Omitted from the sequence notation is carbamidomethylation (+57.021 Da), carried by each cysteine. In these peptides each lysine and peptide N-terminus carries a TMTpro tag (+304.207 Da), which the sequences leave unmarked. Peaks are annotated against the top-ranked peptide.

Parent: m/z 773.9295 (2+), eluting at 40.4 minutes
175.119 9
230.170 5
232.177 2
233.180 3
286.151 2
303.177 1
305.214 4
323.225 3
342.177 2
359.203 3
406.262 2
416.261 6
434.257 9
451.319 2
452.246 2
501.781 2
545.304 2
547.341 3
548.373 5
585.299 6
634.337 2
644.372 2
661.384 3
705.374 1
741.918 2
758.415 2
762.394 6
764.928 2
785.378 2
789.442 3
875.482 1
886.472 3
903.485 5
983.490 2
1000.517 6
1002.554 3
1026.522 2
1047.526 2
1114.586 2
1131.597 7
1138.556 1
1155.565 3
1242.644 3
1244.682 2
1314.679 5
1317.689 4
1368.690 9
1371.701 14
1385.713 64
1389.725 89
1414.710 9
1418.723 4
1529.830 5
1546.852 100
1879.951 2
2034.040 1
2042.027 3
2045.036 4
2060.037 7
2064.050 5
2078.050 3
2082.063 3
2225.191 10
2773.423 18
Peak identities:
175.12  y(1)
303.18  y(2)
416.26  y(3)
545.30  y(4)
644.37  y(5)
758.42  y(6)
886.47  y(7)
1000.52  y(8)
434.26  b(1)
547.34  b(2)
661.38  b(3)
789.44  b(4)
903.49  b(5)
1002.55  b(6)
1131.60  b(7)
1244.68  b(8)
286.15  y(2)-NH3
983.49  y(8)-NH3
406.26  a(1)
764.93  precursor-H2O²⁺
1546.85  precursor
305.21  intact tag
Shortlist:
1) EINQNVEIQR (0.99)
Mods: only the fixed ones
Chemical formula: C59[13C]7H112N18[15N]2O22
Precursor error: +0.6 ppm
Share of listed intensity explained: 36%
Backbone bonds with an ion: 9 of 9
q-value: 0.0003
Protein: Bicaudal D homolog 2 (Drosophila) (Bicd2, Q496Z1)
Species: Rattus norvegicus

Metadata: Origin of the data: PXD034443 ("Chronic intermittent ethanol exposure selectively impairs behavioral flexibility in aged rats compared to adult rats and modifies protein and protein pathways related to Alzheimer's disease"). Source species: Rattus norvegicus. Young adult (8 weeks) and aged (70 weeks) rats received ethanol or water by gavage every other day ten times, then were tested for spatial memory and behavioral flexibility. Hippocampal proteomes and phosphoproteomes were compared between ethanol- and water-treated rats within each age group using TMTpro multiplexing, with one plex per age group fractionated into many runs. Conditions of this sample: material: hippocampus; time: aged (70 weeks old at start); tmt mix: ethanol gavage and water gavage rats; fraction: 13. The digest was prepared with trypsin. The experiment used Q Exactive HF as its mass spectrometer.